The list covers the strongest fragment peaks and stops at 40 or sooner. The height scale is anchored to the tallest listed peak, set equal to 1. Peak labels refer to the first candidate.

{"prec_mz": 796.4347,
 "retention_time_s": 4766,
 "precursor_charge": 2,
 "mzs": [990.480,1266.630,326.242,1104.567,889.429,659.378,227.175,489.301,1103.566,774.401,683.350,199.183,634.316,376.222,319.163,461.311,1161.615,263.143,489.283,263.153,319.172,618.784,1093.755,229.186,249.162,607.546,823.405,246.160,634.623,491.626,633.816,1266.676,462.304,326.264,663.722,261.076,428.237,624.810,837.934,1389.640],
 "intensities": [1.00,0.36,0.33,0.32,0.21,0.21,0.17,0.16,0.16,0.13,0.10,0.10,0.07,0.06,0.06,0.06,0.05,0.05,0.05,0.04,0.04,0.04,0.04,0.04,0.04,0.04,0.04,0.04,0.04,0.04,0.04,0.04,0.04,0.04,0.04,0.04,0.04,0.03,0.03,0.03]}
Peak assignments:
319.172	y3
659.378	y6
774.401	y7
889.429	y8
990.480	y9
1103.566	y10
1266.630	y11
633.816	y11(2+)
683.350	y12(2+)
227.175	b2
326.242	b3
489.301	b4
624.810	y11-H2O(2+)
199.183	a2
461.311	a4
376.222	internal-LVY
Shortlist:
1) LLVYITDDNLLSGR 99%
Modifications: none
Formula: C71H118N18O23
Precursor error: -4.3 ppm
Measured neutral mass: 1590.855 Da
Order taken from the database: N9-L11, S12-R14

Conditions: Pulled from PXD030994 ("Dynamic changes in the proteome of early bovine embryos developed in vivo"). Sample origin: Bos taurus. Digested with trypsin. Instrument: timsTOF Pro.